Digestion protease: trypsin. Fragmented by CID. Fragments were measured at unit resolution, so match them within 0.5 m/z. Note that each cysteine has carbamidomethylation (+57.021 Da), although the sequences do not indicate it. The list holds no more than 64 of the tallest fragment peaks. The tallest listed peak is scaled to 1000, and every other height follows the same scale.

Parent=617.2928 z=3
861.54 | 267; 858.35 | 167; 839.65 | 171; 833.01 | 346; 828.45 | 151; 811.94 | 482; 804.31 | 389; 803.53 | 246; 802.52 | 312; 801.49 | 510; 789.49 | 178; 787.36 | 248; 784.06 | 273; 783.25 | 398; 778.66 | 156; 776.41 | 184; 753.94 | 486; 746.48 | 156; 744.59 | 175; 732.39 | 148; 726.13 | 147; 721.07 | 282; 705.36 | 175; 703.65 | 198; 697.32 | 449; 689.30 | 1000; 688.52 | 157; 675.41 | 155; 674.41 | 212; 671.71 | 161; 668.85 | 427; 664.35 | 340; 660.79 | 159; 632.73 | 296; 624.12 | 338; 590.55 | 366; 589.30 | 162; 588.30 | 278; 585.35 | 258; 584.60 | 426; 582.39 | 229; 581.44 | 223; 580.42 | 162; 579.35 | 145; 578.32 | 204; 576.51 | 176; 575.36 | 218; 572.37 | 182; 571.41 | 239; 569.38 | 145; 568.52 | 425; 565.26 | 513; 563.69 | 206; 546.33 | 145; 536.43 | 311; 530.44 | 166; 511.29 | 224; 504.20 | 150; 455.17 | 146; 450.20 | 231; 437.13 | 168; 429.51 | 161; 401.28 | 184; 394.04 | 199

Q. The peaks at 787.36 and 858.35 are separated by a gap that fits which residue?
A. Peak-to-peak difference 70.99; matches alanine (A), residue mass 71.04.

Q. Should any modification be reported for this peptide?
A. No, none to report.

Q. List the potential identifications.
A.
1) ELTELQDYAPDYQHK 0.99

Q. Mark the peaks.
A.
- 455.17: b4-18
- 511.29: y8^2
- 575.36: y4
- 632.73: y10^2
- 689.30: y11^2
- 753.94: y12^2
- 787.36: y6
- 804.31: y13^2
- 858.35: y7

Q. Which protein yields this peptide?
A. Reticulon-4 receptor-like 1 (Rtn4rl1, Q8K0S5, Mus musculus), residues 377 to 391.

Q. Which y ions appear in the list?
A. y4, y6, y7, y8, y10, y11, y12 and y13.